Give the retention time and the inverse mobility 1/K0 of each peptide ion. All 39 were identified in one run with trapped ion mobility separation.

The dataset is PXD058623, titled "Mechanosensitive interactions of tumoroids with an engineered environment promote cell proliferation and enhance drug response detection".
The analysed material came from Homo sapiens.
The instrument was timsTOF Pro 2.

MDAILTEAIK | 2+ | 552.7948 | 30.3 min | 0.831
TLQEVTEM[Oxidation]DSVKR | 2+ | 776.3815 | 12.3 min | 1.018
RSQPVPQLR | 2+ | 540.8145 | 11.0 min | 0.838
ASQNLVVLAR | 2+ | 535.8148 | 22.7 min | 0.834
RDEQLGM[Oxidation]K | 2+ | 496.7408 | 5.1 min | 0.783
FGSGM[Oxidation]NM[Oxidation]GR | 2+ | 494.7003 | 6.2 min | 0.782
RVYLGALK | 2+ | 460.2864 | 16.5 min | 0.821
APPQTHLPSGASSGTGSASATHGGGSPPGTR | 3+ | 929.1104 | 10.7 min | 1.141
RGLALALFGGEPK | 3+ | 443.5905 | 32.5 min | 0.783
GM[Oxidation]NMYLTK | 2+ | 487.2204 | 13.9 min | 0.782
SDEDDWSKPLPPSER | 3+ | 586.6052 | 17.8 min | 0.794
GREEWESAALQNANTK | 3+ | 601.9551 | 18.2 min | 0.862
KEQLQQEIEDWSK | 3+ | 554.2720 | 27.2 min | 0.782
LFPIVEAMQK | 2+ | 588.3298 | 35.6 min | 0.887
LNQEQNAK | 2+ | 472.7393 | 6.5 min | 0.769
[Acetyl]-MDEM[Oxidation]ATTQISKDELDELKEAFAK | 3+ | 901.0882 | 39.2 min | 1.093
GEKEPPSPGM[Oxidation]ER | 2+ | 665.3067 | 6.2 min | 0.887
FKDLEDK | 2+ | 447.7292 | 8.7 min | 0.774
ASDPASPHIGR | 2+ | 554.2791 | 8.9 min | 0.831
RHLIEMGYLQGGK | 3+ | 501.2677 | 20.1 min | 0.793
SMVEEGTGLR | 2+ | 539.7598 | 15.0 min | 0.819
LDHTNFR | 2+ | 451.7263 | 8.4 min | 0.792
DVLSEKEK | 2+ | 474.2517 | 7.6 min | 0.791
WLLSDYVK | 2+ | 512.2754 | 35.3 min | 0.839
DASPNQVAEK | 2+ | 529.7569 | 7.1 min | 0.803
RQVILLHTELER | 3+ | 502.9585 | 19.9 min | 0.821
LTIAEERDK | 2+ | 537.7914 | 9.6 min | 0.859
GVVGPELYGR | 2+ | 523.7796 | 21.6 min | 0.844
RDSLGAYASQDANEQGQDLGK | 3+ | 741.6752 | 16.0 min | 0.868
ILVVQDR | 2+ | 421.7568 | 22.5 min | 0.771
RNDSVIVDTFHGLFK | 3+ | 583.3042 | 34.8 min | 0.855
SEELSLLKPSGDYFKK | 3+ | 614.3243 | 27.3 min | 0.842
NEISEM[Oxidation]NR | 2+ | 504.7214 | 6.4 min | 0.791
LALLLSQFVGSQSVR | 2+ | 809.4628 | 40.7 min | 1.097
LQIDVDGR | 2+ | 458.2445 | 19.3 min | 0.777
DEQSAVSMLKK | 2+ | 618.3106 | 16.3 min | 0.903
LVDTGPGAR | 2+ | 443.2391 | 8.7 min | 0.755
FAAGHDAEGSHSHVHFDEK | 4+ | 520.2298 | 8.8 min | 0.805
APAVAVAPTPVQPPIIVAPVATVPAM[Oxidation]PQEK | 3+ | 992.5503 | 37.8 min | 1.175